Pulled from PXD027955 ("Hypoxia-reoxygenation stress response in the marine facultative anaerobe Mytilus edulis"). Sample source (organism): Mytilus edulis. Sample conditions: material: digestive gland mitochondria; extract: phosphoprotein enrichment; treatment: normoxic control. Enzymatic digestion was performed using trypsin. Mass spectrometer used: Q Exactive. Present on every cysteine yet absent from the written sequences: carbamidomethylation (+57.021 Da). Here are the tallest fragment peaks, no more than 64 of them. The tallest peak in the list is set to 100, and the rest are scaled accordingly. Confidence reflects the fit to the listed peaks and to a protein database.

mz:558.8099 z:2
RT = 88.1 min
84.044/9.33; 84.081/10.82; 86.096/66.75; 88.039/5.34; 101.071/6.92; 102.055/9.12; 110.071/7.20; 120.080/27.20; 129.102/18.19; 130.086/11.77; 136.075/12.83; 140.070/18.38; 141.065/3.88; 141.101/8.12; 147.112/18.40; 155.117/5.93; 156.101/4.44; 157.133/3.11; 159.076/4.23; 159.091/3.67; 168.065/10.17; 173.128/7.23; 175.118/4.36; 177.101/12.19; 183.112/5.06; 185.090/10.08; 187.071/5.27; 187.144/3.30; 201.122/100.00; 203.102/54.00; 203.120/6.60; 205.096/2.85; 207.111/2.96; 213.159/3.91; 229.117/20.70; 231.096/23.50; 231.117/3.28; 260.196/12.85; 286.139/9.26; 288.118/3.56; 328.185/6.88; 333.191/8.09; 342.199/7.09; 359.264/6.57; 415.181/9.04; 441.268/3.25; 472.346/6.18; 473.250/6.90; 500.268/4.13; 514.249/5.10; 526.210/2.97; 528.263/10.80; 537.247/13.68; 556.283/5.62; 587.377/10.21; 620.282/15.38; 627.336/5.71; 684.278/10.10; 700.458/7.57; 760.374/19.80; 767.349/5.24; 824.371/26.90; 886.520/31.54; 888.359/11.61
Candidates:
* TEGEIDLVLK | 99%
Mods: none | Precursor mass error: -1.9 ppm | Explained intensity: 42% | From protein: DUOX (MEDL_49121, A0A8S3TS27) | Order taken from the database: T1-E2
Identified fragments: 147.112 = y1, 260.196 = y2, 359.264 = y3, 472.346 = y4, 587.377 = y5, 700.458 = y6, 886.520 = y8, 231.096 = b2, 288.118 = b3, 129.102 = y1-18, 130.086 = y1-17, 203.102 = a2, 328.185 = internal DLV, 342.199 = internal IDL, 415.181 = internal GEID, 441.268 = internal IDLV, 84.044 = imm. E-18, 84.081 = imm. K-17, 86.096 = imm. L/I, 88.039 = imm. D, 102.055 = imm. E